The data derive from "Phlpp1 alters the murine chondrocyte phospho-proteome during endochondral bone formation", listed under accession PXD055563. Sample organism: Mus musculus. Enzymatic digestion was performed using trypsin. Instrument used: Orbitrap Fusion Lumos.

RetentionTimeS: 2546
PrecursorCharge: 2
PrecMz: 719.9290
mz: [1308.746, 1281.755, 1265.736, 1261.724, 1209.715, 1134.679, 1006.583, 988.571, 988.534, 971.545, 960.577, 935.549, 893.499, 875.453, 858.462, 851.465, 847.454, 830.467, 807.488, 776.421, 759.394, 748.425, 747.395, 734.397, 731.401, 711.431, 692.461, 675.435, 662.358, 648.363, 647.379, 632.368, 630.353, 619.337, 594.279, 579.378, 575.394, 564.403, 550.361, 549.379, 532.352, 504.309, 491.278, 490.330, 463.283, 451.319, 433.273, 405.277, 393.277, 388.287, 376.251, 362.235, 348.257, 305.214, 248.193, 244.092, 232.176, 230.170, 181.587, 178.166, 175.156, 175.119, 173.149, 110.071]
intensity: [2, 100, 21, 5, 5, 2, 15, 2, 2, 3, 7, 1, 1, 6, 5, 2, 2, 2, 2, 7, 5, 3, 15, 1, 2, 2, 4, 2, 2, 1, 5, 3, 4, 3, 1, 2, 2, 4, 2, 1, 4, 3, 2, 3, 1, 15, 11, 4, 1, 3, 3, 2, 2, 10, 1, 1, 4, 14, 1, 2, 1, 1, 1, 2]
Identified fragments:
451.319,y1
564.403,y2
692.461,y3
807.488,y4
935.549,y5
1006.583,y6
433.273,b1
504.309,b2
632.368,b3
747.395,b4
875.453,b5
988.534,b6
675.435,y3-NH3
988.571,y6-H2O
405.277,a1
847.454,a5
305.214,tag ion
Plausible peptides:
  (tmtpro)-QAQDQIK(tmtpro) - 99%
Modifications: a TMTpro tag on the N-terminus and a TMTpro tag on K7
Formula: C50[13C]14H109N13[15N]4O19
Monoisotopic mass: 1437.8437 Da
Error: -0.2 ppm
Backbone bonds with an ion: 6 of 6
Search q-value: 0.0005